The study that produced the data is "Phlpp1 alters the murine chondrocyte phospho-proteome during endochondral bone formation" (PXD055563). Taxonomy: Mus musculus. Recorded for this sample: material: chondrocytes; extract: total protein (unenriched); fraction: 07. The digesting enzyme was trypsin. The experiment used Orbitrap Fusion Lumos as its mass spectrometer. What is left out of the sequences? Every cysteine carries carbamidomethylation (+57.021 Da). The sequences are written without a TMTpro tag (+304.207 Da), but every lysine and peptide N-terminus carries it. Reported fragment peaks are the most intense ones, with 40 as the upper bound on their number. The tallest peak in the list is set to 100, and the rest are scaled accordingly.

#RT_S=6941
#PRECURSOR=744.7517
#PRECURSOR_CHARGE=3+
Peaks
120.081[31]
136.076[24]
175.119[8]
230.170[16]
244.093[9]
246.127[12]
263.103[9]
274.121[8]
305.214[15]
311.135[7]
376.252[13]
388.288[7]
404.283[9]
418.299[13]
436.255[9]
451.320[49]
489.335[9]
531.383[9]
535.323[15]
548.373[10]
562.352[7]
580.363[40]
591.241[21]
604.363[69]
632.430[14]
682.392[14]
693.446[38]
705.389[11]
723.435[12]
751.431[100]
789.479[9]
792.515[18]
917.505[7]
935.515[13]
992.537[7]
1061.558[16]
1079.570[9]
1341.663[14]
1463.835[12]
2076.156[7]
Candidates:
1) ALDFPSGSFDVVLEK | firm
PTMs: only the fixed ones
Molecular formula: C91[13C]14H164N18[15N]4O30
Mass error: -0.1 ppm
Bond coverage: 12 of 14
Precursor neutral mass: 2231.233 Da
What each peak is:
120.08  imm F
263.10  int DF
305.21  whole tag
376.25  b1
451.32  y1
489.34  b2
562.35  y2-18
580.36  y2
591.24  int PSGSFD
604.36  b3
693.45  y3
723.44  a4
751.43  b4
792.52  y4
917.51  b6-18
935.52  b6
992.54  b7
1061.56  b8-18
1079.57  b8
1341.66  b10